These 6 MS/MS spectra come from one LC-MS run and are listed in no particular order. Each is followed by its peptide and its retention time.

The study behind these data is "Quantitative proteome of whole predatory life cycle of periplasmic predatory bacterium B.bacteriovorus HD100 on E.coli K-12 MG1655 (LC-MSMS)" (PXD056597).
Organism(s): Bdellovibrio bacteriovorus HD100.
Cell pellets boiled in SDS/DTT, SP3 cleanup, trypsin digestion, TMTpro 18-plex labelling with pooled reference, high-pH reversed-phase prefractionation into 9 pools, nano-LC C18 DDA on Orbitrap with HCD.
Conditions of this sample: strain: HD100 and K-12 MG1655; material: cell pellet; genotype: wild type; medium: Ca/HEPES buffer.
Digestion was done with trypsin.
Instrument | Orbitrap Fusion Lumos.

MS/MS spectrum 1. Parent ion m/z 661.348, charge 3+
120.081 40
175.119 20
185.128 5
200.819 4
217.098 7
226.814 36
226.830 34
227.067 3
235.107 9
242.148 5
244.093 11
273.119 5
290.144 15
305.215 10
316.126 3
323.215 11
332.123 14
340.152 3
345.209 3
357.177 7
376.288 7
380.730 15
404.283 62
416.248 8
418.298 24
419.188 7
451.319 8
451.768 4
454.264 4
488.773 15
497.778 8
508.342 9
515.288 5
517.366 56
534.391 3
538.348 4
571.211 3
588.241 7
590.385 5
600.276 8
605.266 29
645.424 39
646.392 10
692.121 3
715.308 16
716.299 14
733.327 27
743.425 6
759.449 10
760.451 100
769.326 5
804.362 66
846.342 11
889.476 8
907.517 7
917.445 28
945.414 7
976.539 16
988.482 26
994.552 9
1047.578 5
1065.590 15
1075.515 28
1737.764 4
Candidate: [+304.2071]-VIQDFSALAQWEDR
Certainty: secure
Alternatives: n/a
Marked peaks:
Imm-F	120.081
y1	175.119
int. AL	185.128
int. FS-H2O	217.098
int. FS	235.107
int. IQ	242.148
int. QD	244.093
y2-NH3	273.119
y2	290.144
intact tag	305.215
int. WE	316.126
int. IQD	357.177
a1	376.288
b1	404.283
y3	419.188
b2	517.366
y4-NH3	588.241
y4	605.266
b3	645.424
y5-H2O	715.308
y5-NH3	716.299
y5	733.327
b4-NH3	743.425
b4	760.451
y6	804.362
b5	907.517
y7	917.445
b6-H2O	976.539
y8	988.482
b6	994.552
b7-H2O	1047.578
b7	1065.590
y9	1075.515
Retention time: 87.7 min

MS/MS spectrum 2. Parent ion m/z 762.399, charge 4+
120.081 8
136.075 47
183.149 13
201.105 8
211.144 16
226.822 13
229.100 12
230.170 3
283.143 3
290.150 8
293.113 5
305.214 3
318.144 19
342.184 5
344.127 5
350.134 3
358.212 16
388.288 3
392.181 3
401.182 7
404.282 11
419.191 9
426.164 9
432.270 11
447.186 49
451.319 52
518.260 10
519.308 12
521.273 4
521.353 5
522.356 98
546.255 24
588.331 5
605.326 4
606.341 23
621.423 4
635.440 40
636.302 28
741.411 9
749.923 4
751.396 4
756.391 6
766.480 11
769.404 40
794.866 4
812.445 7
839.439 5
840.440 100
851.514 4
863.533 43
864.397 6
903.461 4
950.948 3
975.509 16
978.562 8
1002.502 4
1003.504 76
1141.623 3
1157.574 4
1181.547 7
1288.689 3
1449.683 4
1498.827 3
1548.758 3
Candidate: [+304.2071]-VDSYAYPGYEVPIFYDPMIAK[+304.2071]
Certainty: secure
Alternatives: n/a
Marked peaks:
Imm-F	120.081
Imm-Y	136.075
int. PI-CO	183.149
int. PM-CO	201.105
int. PI	211.144
int. PM	229.100
int. YE	293.113
intact tag	305.214
int. YPG	318.144
int. PMI	342.184
int. DPM	344.127
int. GYE	350.134
int. PIF	358.212
int. YEV	392.181
b1	404.282
int. FYD	426.164
y5^2	432.270
int. PGYE	447.186
y1	451.319
b2	519.308
int. PIFY	521.273
y2	522.356
int. PGYEV	546.255
b3-H2O	588.331
b3	606.341
y3	635.440
int. PIFYD	636.302
y10-NH3^2	741.411
y10^2	749.923
b4-H2O	751.396
y4	766.480
b4	769.404
a5	812.445
b5	840.440
y5	863.533
a6	975.509
y6	978.562
b6	1003.504
y7	1141.623
b8	1157.574
y8	1288.689
b10	1449.683
y10	1498.827
b11	1548.758
Retention time: 91.4 min

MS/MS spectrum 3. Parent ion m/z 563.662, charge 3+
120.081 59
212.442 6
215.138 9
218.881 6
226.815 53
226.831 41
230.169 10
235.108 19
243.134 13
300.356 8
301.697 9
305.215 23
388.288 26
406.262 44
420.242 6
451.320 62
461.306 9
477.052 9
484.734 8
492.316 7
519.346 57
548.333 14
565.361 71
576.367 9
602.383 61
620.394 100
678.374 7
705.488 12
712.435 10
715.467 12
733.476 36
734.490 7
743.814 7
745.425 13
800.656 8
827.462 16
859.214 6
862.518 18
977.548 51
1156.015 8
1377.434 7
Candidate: [+304.2071]-TITLEDFNK[+304.2071]
Certainty: secure
Alternatives: n/a
Marked peaks:
Imm-F	120.081
int. IT	215.138
int. LE	243.134
intact tag	305.215
b1	406.262
y1	451.320
b2	519.346
y2-NH3	548.333
y2	565.361
b3-H2O	602.383
b3	620.394
a4	705.488
y3	712.435
b4-H2O	715.467
b4	733.476
y4	827.462
b5	862.518
b6	977.548
Retention time: 73.3 min

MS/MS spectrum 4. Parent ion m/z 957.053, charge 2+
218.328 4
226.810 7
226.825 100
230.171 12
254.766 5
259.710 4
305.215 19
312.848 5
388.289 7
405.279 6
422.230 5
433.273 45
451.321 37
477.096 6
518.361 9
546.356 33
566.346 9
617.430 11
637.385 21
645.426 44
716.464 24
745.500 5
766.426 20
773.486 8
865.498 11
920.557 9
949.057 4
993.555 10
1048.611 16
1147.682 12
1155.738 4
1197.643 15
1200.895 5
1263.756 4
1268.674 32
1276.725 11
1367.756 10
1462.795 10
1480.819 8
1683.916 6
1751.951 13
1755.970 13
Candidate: [+304.2071]-QLVAGFQVEADK[+304.2071]
Certainty: secure
Alternatives: n/a
Marked peaks:
intact tag	305.215
a1	405.279
b1	433.273
y1	451.321
a2	518.361
b2	546.356
y2	566.346
a3	617.430
y3	637.385
b3	645.426
b4	716.464
y4	766.426
b5	773.486
y5	865.498
b6	920.557
y6	993.555
b7	1048.611
b8	1147.682
y8	1197.643
y9	1268.674
b9	1276.725
y10	1367.756
b11	1462.795
y11	1480.819
Retention time: 72.2 min

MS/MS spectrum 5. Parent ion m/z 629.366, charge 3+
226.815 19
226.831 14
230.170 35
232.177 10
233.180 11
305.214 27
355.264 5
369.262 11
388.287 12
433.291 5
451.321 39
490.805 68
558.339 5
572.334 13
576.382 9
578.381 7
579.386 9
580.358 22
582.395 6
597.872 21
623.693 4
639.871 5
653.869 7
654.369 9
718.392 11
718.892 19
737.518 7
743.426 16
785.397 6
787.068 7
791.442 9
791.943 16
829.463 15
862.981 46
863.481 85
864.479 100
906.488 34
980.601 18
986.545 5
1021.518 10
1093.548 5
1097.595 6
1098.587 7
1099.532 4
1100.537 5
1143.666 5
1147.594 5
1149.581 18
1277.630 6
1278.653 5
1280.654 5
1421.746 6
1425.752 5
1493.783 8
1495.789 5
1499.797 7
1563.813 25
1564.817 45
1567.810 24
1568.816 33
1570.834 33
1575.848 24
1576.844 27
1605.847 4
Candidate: [+304.2071]-K[+304.2071]GADYYEK[+304.2071]
Certainty: secure
Alternatives: n/a
Marked peaks:
intact tag	305.214
b1^2	369.262
b3^2	433.291
y1	451.321
b4^2	490.805
b5^2	572.334
y2	580.358
p-NH3^3	623.693
b6^2	653.869
b6^2 iso1	654.369
b7^2	718.392
b1	737.518
y3	743.426
y4	906.488
b4	980.601
y5	1021.518
b5	1143.666
y7	1149.581
Retention time: 46.8 min

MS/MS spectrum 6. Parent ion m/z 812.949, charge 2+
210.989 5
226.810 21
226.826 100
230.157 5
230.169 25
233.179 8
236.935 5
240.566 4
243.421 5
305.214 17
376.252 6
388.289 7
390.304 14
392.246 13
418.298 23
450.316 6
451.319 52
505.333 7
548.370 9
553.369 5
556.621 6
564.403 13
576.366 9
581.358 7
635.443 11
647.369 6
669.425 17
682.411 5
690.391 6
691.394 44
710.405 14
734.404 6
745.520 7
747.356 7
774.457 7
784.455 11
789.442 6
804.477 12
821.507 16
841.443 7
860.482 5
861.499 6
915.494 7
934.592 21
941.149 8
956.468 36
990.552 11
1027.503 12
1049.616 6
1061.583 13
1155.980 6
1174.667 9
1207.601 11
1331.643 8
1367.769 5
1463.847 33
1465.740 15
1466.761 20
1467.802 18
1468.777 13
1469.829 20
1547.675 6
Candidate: [+304.2071]-LYEMDAFK[+304.2071]
Certainty: secure
Alternatives: n/a
Marked peaks:
intact tag	305.214
a1	390.304
b1	418.298
y1	451.319
a2	553.369
b2	581.358
y3	669.425
a3	682.411
b3	710.405
y4	784.455
b4	841.443
y5	915.494
b5	956.468
b6	1027.503
y7	1207.601
Apparently also in the isolation window: [+304.2071]-SLADIGEALK[+304.2071]/2 at m/z 812.99, with b2 505.333, y2 564.403, b3 576.366, y3 635.443, b4 691.394, b5 804.477, y5 821.507, b6 861.499, y6 934.592, y7 1049.616, b8 1061.583, b9 1174.667
Retention time: 78.3 min